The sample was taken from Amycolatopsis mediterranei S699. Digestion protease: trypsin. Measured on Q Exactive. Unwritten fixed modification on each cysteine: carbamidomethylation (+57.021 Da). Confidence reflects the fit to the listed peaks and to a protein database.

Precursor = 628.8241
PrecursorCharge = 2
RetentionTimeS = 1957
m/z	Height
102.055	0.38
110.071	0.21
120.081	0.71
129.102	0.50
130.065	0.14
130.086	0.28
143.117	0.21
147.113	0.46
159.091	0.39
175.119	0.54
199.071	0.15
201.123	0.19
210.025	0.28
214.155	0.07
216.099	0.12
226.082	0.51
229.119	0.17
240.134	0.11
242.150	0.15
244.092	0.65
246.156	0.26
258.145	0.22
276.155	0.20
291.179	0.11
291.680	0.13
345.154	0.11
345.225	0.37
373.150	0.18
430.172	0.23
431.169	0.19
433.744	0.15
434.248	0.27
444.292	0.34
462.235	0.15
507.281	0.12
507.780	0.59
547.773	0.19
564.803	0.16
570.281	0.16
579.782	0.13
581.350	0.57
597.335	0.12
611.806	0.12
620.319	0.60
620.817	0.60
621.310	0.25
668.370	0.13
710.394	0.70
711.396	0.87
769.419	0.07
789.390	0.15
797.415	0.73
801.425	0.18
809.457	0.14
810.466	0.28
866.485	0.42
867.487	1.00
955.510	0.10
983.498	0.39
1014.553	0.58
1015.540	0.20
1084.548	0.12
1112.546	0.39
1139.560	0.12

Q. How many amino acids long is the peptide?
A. 11 residues.

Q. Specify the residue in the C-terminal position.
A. That is arginine (R).

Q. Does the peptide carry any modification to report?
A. No, none to report.

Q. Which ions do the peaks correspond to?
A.
175.119: y1+ +R
246.156: y2+ +A
345.225: y3+ +V
444.292: y4+ +V
581.350: y5+ +H
291.179: y5++
710.394: y6+ +E
809.457: y7+ +V
866.485: y8+ +G
433.744: y8++
507.281: y9++ +F
244.092: b2+ +EN
226.082: b2-H2O+
373.150: b3-H2O+
430.172: b4-H2O+
102.055: a1+
216.099: a2+
110.071: immonium H
120.081: immonium F

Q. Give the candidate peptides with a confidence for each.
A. ENFGVEHVVAR 99%

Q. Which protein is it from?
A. Trk system potassium uptake protein TrkA (RAM_13275, A0A9R0U835), residues 88 to 98.

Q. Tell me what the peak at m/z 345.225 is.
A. It is y3+ at m/z 345.225: the last 3 residues (VAR), charge 1+.

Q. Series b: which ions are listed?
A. b2.

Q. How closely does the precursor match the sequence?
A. Error in ppm: +2.2 (calculated m/z 628.8227).